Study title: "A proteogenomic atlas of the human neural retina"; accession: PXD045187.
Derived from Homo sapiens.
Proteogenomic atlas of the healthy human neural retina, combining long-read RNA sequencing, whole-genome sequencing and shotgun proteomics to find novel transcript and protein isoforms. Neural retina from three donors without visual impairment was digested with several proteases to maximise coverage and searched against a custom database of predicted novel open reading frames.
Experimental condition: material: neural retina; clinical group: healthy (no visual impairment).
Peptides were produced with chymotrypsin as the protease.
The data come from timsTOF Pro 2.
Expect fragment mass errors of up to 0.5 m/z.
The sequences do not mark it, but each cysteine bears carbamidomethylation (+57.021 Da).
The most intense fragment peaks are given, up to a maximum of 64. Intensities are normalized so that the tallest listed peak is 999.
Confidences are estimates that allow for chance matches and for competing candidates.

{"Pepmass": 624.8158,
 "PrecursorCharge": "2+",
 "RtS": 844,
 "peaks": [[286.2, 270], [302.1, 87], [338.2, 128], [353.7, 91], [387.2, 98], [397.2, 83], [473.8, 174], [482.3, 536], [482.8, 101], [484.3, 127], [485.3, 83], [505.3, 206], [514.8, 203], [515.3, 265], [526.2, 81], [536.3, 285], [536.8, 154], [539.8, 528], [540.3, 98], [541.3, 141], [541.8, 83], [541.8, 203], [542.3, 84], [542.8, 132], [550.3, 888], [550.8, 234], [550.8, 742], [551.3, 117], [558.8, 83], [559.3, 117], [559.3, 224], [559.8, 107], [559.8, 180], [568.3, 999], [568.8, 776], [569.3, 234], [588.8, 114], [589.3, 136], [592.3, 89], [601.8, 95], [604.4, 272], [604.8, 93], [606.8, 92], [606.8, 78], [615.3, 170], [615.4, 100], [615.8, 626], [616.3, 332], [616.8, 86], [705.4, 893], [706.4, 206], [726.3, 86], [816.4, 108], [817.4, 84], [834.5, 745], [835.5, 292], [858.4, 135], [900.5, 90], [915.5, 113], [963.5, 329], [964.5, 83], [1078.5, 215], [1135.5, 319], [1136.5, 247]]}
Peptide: LGDEETVRKAM
Confidence in the match: firm, 99%
Modified residues: none
Monoisotopic mass: 1247.6180 Da
Mass error: -0.8 ppm
Explained intensity: 54%
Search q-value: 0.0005
Peptide ends: one end was not made by the enzyme
Order taken from the database: K9-A10
Fragment ions:
b3: 286.2
a4: 387.2
b4-H2O: 397.2
y8++: 482.3
y4: 505.3
b5-H2O: 526.2
y9++: 539.8
b10++: 550.3
y10++: 568.3
y5: 604.4
precursor-H2O++: 615.8
y6: 705.4
y6 13C: 706.4
b7-H2O: 726.3
y7-H2O: 816.4
y7: 834.5
y7 13C: 835.5
b8: 900.5
y8: 963.5
y8 13C: 964.5
y9: 1078.5
y10: 1135.5
y10 13C: 1136.5